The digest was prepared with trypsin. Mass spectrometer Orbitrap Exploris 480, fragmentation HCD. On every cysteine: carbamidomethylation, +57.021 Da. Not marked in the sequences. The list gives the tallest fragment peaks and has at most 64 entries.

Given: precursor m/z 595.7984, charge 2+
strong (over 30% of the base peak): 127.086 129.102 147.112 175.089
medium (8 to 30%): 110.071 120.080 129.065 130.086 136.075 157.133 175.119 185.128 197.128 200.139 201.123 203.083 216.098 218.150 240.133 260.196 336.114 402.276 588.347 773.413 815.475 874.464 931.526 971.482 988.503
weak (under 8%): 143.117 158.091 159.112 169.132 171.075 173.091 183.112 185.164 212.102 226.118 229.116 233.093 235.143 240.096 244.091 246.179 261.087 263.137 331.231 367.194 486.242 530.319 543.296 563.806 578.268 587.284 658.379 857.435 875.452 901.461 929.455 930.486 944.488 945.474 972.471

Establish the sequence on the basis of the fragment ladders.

Neutral precursor mass: 1189.582 Da, from m/z 595.7984 at charge 2+.

The y series is read from the C-terminus and starts from water plus a proton (19.018):
y1 147.112: +128.094 = K
y2 218.150: +71.038 = A
y3 331.231: +113.081 = L/I
y4 402.276: +71.045 = A
y5 530.319: +128.043 = Q
y6 658.379: +128.060 = Q
y7 773.413: +115.034 = D
y8 874.464: +101.051 = T
y9 988.503: +114.039 = N
Remainder from the last y ion to MH+: 202.09 = a gap that fits A + M, or T + T (order open)

Putting the steps together: [202.09]NTDQQALAK. This is not a full sequence. Leu and Ile weigh the same, so both are written L.

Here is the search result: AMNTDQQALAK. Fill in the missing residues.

AM accounts for the 202.09 gap (calc. 202.078).
Whole peptide: calculated 1189.576 Da, measured 1189.582.

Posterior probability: 99%
Labelled peaks: 129.10: y1-H2O, 130.09: y1-NH3, 147.11: y1, 175.09: a2, 200.14: y2-H2O, 201.12: y2-NH3, 203.08: b2, 218.15: y2, 331.23: y3, 402.28: y4, 486.24: y9-NH3 2+, 530.32: y5, 587.28: prec-NH3 2+, 658.38: y6, 773.41: y7, 857.44: y8-NH3, 874.46: y8, 971.48: y9-NH3, 988.50: y9